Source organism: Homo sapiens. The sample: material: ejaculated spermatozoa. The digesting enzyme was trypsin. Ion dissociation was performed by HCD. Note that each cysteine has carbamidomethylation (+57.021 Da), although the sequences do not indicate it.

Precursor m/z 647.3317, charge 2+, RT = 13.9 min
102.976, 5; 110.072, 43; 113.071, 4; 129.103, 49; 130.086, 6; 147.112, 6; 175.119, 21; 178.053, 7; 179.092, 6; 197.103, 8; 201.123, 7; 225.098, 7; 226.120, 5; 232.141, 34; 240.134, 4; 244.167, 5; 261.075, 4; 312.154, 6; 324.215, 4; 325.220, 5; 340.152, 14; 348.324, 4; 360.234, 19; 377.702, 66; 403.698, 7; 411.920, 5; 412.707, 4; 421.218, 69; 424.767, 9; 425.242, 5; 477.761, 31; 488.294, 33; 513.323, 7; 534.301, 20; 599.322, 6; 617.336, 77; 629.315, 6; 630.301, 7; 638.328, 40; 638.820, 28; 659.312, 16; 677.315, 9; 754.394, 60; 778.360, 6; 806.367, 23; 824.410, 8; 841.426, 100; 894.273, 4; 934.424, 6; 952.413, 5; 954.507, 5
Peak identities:
110.072: H immonium
175.119: y1
197.103: int. SH-CO
201.123: int. LS
225.098: int. SH
232.141: y2
312.154: a3
340.152: b3
360.234: y3
377.702: y6^2
412.707: y7-NH3^2
421.218: y7^2
477.761: y8^2
488.294: y4
534.301: y9^2
599.322: y5-H2O
617.336: y5
638.328: p-H2O^2
638.820: p-NH3^2
659.312: b6-H2O
754.394: y6
806.367: b7
841.426: y7
934.424: b8
954.507: y8
First choice: (pyro)-QDLLSHEQKGR
How sure: 99%
PTMs: cyclisation to pyroglutamate on the N-terminus
Theoretical neutral mass: 1292.6473 Da
Mass error: +1.2 ppm
Explained intensity: 80%
Bonds covered: 9 of 10
Observed mass: 1292.649 Da